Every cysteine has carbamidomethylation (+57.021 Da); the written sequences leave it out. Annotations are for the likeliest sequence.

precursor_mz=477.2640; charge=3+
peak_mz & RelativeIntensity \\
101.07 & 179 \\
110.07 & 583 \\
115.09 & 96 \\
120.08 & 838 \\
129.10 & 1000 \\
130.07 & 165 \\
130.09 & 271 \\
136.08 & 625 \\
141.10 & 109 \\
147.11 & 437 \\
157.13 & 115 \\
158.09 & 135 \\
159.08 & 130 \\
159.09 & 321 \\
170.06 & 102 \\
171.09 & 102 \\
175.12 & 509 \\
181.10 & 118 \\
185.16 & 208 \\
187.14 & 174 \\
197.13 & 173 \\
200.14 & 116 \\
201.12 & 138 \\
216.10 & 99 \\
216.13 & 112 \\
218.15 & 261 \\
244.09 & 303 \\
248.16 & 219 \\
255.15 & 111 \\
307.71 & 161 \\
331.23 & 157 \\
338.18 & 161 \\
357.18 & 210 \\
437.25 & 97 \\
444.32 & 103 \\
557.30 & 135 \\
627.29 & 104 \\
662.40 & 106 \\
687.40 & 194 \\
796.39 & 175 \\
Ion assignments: 129.10 y1-H2O | 147.11 y1 | 159.09 imm W | 130.09 y1-NH3 | 218.15 y2 | 357.18 DQL internal | 687.40 y6 | 101.07 imm Q | 331.23 y3 | 201.12 y2-NH3 | 200.14 y2-H2O | 216.13 b2 | 627.29 b5-NH3 | 444.32 y4
Peptide matches: {"SKWQNVDQLLAK": "very high"}
PTMs: none | Mass error: -1.6 ppm | Explained intensity: 39% | Cleavages seen: 6 of 11 | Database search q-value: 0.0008 | From protein: Translation initiation factor eIF2B subunit beta (NCU08952, Q1K6L3) | Protein's organism: Neurospora crassa

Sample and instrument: Source species: Neurospora crassa. Sample conditions: strain: FGSC 2489; genotype: wild type; medium: Vogel's salts, pre-grown on 2% sucrose; treatment: glucomannodextrins; dose: 2 mM; time: 2 minute. The proteins had been digested by trypsin. Measurements were performed with Q Exactive as the instrument.